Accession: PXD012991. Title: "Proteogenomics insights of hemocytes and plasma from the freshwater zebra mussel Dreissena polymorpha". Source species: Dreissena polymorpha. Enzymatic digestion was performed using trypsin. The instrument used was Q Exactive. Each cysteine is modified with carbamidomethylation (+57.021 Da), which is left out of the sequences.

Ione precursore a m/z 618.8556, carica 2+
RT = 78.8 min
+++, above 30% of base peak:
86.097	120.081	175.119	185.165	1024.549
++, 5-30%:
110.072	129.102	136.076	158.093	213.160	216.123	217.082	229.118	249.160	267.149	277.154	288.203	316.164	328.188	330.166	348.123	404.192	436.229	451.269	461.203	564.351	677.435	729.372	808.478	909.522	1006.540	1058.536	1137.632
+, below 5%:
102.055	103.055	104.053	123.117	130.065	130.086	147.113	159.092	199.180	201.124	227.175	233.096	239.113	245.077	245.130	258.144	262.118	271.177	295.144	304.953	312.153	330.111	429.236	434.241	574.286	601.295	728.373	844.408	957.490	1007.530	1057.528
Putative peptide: VLDTMILYLR - almost certain, 99%
Modified residues: none | Molecular formula: C57H97N13O15S | Theoretical neutral mass: 1235.6948 Da | Mass error: +1.5 ppm | Explained intensity: 64% | Bonds covered: 9 of 9 | From protein: SERRATE/Ars2 N-terminal domain-containing protein (DPMN_101523, A0A9D4LIX3) | Precursor neutral mass: 1235.697 Da | Residues the ladder does not order: none
Fragment assignments: immonium L/I = 86.10 | immonium M = 104.05 | immonium Y = 136.08 | y1-NH3+ = 158.09 | y1+ = 175.12 | a2+ = 185.17 | internal IL-CO = 199.18 | internal LD-CO = 201.12 | b2+ = 213.16 | internal DT = 217.08 | internal IL = 227.18 | internal LD = 229.12 | internal TM = 233.10 | internal MI = 245.13 | internal LY-CO = 249.16 | y2-NH3+ = 271.18 | internal LY = 277.15 | y2+ = 288.20 | b3+ = 328.19 | internal DTM-H2O = 330.11 | internal LDT = 330.17 | internal DTM = 348.12 | b4+ = 429.24 | y3-NH3+ = 434.24 | y3+ = 451.27 | y4+ = 564.35 | y5+ = 677.44 | y6+ = 808.48 | y7+ = 909.52 | y8-H2O+ = 1006.54 | y8-NH3+ = 1007.53 | y8+ = 1024.55 | y9+ = 1137.63